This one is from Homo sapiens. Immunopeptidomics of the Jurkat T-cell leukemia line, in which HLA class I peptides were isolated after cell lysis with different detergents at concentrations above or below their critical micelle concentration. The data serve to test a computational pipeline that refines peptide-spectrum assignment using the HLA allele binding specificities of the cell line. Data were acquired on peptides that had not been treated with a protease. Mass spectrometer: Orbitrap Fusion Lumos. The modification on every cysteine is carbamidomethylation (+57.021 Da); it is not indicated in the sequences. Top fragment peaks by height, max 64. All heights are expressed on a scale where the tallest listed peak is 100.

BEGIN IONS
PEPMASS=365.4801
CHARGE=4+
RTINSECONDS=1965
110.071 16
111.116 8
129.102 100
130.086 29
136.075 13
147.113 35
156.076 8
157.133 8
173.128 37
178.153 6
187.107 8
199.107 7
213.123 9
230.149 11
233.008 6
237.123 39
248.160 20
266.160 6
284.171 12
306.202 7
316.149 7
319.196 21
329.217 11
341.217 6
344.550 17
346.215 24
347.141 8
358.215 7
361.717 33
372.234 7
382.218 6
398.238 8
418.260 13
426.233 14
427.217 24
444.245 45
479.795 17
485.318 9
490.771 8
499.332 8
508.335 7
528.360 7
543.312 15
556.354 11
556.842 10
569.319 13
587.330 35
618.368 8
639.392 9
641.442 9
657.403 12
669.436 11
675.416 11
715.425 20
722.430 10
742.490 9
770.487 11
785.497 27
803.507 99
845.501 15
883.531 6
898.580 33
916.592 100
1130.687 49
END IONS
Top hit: KTVDVLSRKLATK (high)
Modifications: none
Elemental formula: C64H119N19O19
Theoretical neutral mass: 1457.8930 Da
Error: -1.1 ppm
Cleavages seen: 8 of 12
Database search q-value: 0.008
Precursor neutral mass: 1457.891 Da
Peak assignments:
129.102  y1-18
130.086  y1-17
147.113  y1
213.123  b2-17
230.149  b2
248.160  y2
306.202  y8^3+
316.149  internal-TVD
319.196  y3
329.217  b3
372.234  internal-SRK
426.233  b4-18
427.217  b4-17
444.245  b4
485.318  internal-LSRK
499.332  y9-18^2+
508.335  y9^2+
543.312  b5
556.842  y10-18^2+
785.497  y7-18
803.507  y7
898.580  y8-18
916.592  y8
1130.687  y10